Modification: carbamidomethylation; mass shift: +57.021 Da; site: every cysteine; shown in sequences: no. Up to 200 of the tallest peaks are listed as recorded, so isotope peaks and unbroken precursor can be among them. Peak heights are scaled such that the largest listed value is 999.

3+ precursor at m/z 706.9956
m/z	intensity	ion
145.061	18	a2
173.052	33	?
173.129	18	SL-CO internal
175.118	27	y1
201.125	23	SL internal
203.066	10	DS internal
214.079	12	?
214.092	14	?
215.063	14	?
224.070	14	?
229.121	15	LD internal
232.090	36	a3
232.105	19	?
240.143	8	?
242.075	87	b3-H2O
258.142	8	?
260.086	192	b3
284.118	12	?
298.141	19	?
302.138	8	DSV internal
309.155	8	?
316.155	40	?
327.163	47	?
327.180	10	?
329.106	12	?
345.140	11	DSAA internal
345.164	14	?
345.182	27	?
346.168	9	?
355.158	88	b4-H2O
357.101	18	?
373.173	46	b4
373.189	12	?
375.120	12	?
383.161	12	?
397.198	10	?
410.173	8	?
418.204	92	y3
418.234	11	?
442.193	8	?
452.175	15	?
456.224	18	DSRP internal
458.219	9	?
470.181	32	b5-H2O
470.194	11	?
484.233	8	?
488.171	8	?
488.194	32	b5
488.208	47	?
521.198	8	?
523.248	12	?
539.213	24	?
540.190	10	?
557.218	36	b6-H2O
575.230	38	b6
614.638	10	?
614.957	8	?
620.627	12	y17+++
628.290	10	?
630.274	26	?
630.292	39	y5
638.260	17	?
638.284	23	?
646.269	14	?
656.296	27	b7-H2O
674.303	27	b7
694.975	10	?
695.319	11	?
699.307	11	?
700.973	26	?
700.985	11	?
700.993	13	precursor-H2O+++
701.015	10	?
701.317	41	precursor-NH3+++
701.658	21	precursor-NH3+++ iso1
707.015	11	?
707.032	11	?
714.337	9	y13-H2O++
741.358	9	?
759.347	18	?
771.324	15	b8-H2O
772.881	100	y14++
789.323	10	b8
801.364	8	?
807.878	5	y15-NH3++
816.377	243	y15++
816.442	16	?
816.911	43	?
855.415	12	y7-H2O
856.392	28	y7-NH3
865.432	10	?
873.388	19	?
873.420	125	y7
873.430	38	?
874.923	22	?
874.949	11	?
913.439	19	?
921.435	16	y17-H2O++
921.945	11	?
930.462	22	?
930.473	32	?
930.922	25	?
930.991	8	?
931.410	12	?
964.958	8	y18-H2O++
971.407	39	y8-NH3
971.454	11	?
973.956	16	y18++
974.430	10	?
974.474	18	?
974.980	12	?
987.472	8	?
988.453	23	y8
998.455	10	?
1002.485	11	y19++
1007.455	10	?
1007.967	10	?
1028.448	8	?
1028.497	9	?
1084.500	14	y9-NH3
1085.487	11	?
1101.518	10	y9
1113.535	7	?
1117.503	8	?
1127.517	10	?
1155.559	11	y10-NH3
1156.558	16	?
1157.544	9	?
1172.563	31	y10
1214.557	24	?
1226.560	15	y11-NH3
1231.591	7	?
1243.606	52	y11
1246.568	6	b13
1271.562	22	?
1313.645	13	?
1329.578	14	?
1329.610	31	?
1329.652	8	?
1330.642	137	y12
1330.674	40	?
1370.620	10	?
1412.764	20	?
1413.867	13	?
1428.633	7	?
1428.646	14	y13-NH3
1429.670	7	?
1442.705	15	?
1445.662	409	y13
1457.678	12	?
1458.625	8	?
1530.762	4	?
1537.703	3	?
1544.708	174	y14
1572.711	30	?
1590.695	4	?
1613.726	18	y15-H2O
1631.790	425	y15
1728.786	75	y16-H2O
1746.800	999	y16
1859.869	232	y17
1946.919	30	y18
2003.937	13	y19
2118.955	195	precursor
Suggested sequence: DGSLDSVDSAALDSRPDQDR
Posterior probability: 0.99
Competing matches: none close
Modified residues: none
Elemental formula: C83H135N27O38
Calculated monoisotopic mass: 2117.9461 Da
Precursor error: +8.9 ppm
Order taken from the database: S14-R15, P16-D17, Q18-D19

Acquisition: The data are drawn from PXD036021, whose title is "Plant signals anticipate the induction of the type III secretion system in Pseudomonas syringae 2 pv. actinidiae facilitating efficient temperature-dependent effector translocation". The material is from Pseudomonas syringae. The sample: material: culture supernatant (secretome); medium: hrp-inducing minimal medium (HIM). Proteins were digested with trypsin. The instrument was TripleTOF 5600.